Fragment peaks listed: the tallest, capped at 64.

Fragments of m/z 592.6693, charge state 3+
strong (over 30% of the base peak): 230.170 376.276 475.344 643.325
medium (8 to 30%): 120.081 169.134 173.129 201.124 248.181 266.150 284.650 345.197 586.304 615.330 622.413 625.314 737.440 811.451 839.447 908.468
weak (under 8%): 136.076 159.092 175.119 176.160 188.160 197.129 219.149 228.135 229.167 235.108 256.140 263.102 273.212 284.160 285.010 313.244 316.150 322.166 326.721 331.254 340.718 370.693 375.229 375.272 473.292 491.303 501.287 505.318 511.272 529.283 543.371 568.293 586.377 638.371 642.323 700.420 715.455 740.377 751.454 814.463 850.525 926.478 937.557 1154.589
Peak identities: y_1 at 376.276; y_2 at 475.344; y_3 at 622.413; y_4 at 737.440; y_5 at 850.525; y_6 at 937.557; b_1 at 345.197; b_3 at 529.283; b_4 at 586.304; b_5 at 643.325; b_6 at 740.377; b_7 at 839.447; b_8 at 926.478; b_10 at 1154.589; b_3-H2O at 511.272; b_4-H2O at 568.293; b_5-H2O at 625.314; b_8-H2O at 908.468; a_3 at 501.287; a_5 at 615.330; a_7 at 811.451; int(PV-CO) at 169.134; int(SL-CO) at 173.129; int(PV) at 197.129; int(SL) at 201.124; int(DF-CO) at 235.108; int(DF) at 263.102; int(PVS-H2O) at 266.150; int(PVS) at 284.160; int(SLD) at 316.150; immonium F at 120.081; tag ion at 230.170
Rank 1: [TMT6plex]-DPSGGPVSLDFVK[TMT6plex]
Reliability: near certain
Runners-up: nothing close
PTMs: a TMT 6/10/11-plex tag on the N-terminus and a TMT 6/10/11-plex tag on K13 | Precursor error: -0.6 ppm | From protein: Sarcosine dehydrogenase, mitochondrial (Sardh, Q99LB7) | Position in protein: 873-885 | Precursor neutral mass: 1774.986 Da

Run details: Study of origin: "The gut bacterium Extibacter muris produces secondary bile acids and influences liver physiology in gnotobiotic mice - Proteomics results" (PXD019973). Material from Mus musculus was analysed. The peptides come from proteins digested with trypsin. Instrument = Q Exactive HF.